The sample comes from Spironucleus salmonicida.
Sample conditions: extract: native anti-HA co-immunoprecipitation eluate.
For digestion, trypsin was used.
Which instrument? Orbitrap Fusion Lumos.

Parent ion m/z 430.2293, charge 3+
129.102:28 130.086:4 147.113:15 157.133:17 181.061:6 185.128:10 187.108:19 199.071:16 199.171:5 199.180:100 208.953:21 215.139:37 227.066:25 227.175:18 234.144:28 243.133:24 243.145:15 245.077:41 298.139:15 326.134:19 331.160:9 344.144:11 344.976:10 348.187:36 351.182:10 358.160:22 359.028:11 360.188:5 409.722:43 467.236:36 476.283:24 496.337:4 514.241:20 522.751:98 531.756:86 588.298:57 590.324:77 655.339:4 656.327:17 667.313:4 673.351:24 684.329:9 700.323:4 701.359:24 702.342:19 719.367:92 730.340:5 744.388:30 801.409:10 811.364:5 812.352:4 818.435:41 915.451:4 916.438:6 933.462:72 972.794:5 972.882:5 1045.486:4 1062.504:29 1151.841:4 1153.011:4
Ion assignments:
147.113: y1 +K
234.144: y2 +S
348.187: y3 +N
476.283: y4 +K
590.324: y5 +N
719.367: y6 +E
360.188: y6^2
818.435: y7 +V
409.722: y7^2
933.462: y8 +D
467.236: y8^2
1062.504: y9 +E
531.756: y9^2
588.298: y10^2 +I
227.175: b2 +II
129.102: y1-H2O
130.086: y1-NH3
331.160: y3-NH3
701.359: y6-H2O
702.342: y6-NH3
351.182: y6-H2O^2
801.409: y7-NH3
915.451: y8-H2O
916.438: y8-NH3
1045.486: y9-NH3
522.751: y9-H2O^2
199.180: a2
215.139: int. IE-CO
227.066: int. ED-H2O
243.133: int. IE
243.145: int. NK
245.077: int. ED
326.134: int. EDV-H2O
344.144: int. EDV
358.160: int. IED
Peptide call: IIEDVENKNSK, near certain, 99%
Molecular formula: C54H93N15O21
Theoretical neutral mass: 1287.6670 Da
Intensity explained: 81%
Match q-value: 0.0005
Source protein: Alanine--tRNA ligase (SS50377_12389, V6LRW9)
Neutral mass: 1287.666 Da